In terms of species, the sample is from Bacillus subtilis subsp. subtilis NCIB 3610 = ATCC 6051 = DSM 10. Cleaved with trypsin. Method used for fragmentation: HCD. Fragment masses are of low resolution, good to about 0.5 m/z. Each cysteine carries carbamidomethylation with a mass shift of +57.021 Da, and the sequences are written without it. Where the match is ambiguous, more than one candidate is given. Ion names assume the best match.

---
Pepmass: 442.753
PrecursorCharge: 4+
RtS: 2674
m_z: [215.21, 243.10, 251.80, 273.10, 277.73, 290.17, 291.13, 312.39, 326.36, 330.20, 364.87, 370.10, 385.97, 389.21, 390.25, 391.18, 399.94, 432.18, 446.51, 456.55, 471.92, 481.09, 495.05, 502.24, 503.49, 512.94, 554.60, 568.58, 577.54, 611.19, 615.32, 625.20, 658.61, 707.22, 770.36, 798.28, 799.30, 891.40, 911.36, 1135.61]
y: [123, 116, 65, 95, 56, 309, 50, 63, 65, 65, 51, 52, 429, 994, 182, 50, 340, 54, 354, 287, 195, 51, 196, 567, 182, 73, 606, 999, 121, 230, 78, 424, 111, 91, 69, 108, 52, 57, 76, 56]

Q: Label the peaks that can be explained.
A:
mz,ion
290.17,y2+ +DR
389.21,y3+ +V
502.24,y4+ +L
251.80,y4++
615.32,y5+ +L
658.61,y10++
707.22,y11++ +P
471.92,y11+++
243.10,b2+ +EI
577.54,b9++
273.10,y2-NH3+
891.40,b7-H2O+
446.51,b7-H2O++
1135.61,b9-H2O+
215.21,a2+
495.05,b8-H2O++ or b8-NH3++
390.25,y3+ M+1

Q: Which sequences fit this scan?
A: EIIPHRYPFLLVDR
Reliability: secure, 99%

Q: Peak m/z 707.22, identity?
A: m/z 707.22 is assigned as y11++, that is, the last 11 residues (PHRYPFLLVDR), charge 2+.

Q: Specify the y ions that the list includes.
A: y2, y3, y4, y5, y10 and y11.

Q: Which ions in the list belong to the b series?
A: b2 and b9.

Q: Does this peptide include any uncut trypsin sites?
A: 1 missed, following R6.